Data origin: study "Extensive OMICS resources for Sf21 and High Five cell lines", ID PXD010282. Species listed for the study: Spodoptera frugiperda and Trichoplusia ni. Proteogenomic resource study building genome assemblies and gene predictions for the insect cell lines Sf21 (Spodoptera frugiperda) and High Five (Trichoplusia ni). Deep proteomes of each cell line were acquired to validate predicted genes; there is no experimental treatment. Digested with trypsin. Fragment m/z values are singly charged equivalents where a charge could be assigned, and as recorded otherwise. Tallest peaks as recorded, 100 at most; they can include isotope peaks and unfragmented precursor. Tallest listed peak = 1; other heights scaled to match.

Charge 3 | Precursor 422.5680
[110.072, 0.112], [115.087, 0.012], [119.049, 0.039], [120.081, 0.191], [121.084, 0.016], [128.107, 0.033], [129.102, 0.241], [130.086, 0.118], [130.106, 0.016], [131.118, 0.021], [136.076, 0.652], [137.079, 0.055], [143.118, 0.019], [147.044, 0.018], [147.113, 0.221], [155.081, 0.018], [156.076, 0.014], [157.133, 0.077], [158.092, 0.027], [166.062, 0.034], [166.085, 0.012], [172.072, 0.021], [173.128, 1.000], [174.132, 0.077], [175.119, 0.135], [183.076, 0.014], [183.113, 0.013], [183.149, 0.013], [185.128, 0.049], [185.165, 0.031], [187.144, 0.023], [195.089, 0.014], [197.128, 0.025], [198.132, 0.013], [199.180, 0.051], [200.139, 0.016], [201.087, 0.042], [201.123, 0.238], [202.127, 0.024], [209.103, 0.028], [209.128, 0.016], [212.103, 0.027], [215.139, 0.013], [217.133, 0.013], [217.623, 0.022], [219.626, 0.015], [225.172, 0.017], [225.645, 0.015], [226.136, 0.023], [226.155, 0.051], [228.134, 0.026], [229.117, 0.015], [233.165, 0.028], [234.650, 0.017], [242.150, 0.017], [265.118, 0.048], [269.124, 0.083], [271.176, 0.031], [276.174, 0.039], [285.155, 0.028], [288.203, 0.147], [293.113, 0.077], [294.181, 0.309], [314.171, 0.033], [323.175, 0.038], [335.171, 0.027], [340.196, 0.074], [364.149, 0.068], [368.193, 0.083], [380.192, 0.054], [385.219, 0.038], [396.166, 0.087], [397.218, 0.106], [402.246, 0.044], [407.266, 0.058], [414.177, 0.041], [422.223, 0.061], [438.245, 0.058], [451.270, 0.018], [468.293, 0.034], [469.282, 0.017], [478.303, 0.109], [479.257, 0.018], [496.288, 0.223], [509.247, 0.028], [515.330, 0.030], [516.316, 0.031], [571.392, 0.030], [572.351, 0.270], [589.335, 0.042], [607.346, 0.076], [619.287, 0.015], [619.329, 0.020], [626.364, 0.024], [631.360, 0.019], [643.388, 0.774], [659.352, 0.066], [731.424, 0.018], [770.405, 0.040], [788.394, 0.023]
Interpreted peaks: 147.113 is y1; 294.181 is y2; 407.266 is y3; 478.303 is y4; 607.346 is y5; 770.405 is y6; 226.155 is b2; 340.196 is b3; 397.218 is b4; 496.288 is b5; 659.352 is b6; 788.394 is b7; 129.102 is y1-18; 130.086 is y1-17; 589.335 is y5-18; 209.128 is b2-17; 323.175 is b3-17; 380.192 is b4-17; 479.257 is b5-17; 468.293 is a5; 631.360 is a6; 269.124 is int. PNG; 314.171 is int. EAI; 364.149 is int. YEA; 368.193 is int. PNGV; 120.081 is imm(F); 136.076 is imm(Y); 121.084 is imm(F) iso1; 130.106 is y1-18 iso1; 137.079 is imm(Y) iso1
Assignment: KPNGVYEAIFK (prob. 99%)
Modifications: none; Elemental formula: C60H92N14O16; Calculated mass: 1264.6816 Da; Matched intensity: 41%; Order not fixed by the main ion series: K1-P2